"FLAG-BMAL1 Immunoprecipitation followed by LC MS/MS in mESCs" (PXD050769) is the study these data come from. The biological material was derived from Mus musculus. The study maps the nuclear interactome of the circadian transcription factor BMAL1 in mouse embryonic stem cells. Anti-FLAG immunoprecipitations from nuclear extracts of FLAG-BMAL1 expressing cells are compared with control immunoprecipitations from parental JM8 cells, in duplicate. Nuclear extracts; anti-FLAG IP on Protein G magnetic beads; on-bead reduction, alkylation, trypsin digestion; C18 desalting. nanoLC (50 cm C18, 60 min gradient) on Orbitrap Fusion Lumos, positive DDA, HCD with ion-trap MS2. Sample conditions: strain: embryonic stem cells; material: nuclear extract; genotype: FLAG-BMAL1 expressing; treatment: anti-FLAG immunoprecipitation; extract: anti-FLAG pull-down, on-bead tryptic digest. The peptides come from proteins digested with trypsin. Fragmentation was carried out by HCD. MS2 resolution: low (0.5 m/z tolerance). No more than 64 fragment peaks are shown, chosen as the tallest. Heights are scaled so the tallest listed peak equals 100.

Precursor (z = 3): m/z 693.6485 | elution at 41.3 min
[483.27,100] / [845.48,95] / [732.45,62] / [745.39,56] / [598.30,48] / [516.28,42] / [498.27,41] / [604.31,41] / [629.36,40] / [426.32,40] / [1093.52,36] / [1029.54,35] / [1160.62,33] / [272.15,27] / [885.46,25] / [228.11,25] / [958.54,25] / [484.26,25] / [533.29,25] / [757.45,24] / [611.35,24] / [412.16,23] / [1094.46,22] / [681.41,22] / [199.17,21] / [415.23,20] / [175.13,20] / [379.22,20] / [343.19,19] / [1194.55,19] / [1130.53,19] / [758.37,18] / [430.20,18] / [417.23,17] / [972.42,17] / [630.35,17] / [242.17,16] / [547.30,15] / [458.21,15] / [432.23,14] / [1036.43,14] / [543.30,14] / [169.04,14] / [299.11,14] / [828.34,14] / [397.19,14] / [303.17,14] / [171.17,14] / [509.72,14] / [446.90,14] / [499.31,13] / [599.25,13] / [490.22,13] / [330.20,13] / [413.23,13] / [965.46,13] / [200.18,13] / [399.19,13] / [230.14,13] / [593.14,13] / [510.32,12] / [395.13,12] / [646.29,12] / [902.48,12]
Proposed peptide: TPMSVLQQTGGSM(+15.99)M(+15.99)DGPGPR - secure, 99%
PTMs: oxidation on M13 and oxidation on M14
Theoretical neutral mass: 2077.9231 Da
Cleavages seen: 17 of 19
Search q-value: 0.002
Source protein: Serine/arginine repetitive matrix protein 2 (Srrm2, Q8BTI8)
Species: Mus musculus
Precursor neutral mass: 2077.924 Da
Ion assignments: a2 (171.17), y1 (175.13), b2 (199.17), y5²⁺ (242.17), y2 (272.15), b3 (330.20), b4-H2O (399.19), b4 (417.23), y4 (426.32), y8²⁺ (446.90), y5 (483.27), y5 iso1 (484.26), y9²⁺ (490.22), b5-H2O (498.27), b5-H2O iso1 (499.31), b5 (516.28), y11²⁺ (547.30), y6 (598.30), y6 iso1 (599.25), b6-H2O (611.35), b6 (629.36), b6 iso1 (630.35), b14-H2O²⁺ (732.45), y7 (745.39), b7 (757.45), b8 (885.46), a9 (958.54), y10 (1036.43), y11 (1093.52), y11 iso1 (1094.46), y12 (1194.55)